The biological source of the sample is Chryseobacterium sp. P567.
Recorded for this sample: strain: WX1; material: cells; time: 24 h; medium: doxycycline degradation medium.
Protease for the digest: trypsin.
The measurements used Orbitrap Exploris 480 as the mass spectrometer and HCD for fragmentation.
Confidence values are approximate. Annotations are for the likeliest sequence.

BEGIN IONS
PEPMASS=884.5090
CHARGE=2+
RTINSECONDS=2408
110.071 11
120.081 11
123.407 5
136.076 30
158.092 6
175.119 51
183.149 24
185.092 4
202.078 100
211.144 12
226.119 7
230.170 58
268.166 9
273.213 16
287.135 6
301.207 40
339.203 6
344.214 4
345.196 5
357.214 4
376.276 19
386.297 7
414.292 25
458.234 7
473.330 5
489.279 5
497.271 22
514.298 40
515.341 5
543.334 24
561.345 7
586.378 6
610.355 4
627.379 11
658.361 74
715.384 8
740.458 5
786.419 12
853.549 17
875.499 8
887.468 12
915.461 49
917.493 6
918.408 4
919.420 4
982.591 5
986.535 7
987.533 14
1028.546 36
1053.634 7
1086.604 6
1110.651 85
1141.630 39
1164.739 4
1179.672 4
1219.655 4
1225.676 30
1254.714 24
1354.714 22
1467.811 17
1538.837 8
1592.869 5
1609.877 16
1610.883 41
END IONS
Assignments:
175.12,y1 +R
514.30,y4 +PLE
627.38,y5 +I
853.55,y7 +II
982.59,y8 +E
1053.63,y9 +A
1110.65,y10 +G
1225.68,y11 +N[Deamidated]
1354.71,y12 +E
1467.81,y13 +L
301.21,b1 +[TMT6plex]-A
414.29,b2 +L
543.33,b3 +E
658.36,b4 +N[Deamidated]
715.38,b5 +G
786.42,b6 +A
915.46,b7 +E
1028.55,b8 +I
1141.63,b9 +I
1254.71,b10 +I
158.09,y1-NH3
287.14,y2-NH3
497.27,y4-NH3
610.36,y5-NH3
273.21,a1
386.30,a2
515.34,a3
887.47,a7
875.50,prec-H2O++
183.15,int(IP-CO)
211.14,int(IP)
230.17,intact tag
Top hit: [TMT6plex]-ALEN[Deamidated]GAEIIIPLER
Estimated confidence: almost certain
Close rivals: none close
Modified residues: a TMT 6/10/11-plex tag on the N-terminus and deamidation on N4; Precursor error: +3.0 ppm; Matched intensity: 68%; Order not fixed by the main ion series: P11-E13